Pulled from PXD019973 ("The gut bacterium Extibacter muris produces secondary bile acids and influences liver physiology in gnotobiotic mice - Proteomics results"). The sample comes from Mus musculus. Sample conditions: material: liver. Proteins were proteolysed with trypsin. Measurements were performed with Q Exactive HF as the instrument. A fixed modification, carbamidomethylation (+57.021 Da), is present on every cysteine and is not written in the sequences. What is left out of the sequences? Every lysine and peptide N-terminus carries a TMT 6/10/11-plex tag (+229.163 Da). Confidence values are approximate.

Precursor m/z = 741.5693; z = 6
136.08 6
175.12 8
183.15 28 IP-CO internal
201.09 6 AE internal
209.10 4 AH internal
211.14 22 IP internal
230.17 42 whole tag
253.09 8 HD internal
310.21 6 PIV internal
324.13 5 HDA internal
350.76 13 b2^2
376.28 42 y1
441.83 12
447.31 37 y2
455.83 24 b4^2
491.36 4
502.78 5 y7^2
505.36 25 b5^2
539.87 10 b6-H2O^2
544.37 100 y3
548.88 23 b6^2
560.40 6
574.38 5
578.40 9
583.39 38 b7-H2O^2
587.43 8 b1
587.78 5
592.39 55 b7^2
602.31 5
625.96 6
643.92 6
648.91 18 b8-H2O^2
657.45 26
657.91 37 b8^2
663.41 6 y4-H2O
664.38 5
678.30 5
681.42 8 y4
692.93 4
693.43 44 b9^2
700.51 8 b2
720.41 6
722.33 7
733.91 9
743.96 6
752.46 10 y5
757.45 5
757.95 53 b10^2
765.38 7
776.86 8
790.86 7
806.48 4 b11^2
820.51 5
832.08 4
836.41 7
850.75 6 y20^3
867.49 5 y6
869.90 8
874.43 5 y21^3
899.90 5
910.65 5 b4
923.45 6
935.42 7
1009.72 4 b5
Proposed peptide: KIPIVSSMAEPLVAGPDEKGETSAESEHDAHPAK
Confidence in the match: high, 99%
Mods: only the fixed ones; Calculated monoisotopic mass: 4443.3767 Da; Precursor mass error: -1.0 ppm; Explained intensity: 77%; Protein: Na(+)/H(+) exchange regulatory cofactor NHE-RF3 (Pdzk1, Q9JIL4); Taxon: Mus musculus; Observed mass: 4443.372 Da; Order not fixed by the main ion series: P3-I4, L12-V13, G15-E27
Probable co-eluting peptide: EWGYASHNGPDHWHELYPIAK, 4+, precursor 742.13. Ions: y3 560.40, b3 602.31, y4 657.45, b4 765.38, y5 820.51, b5 836.41, b6 923.45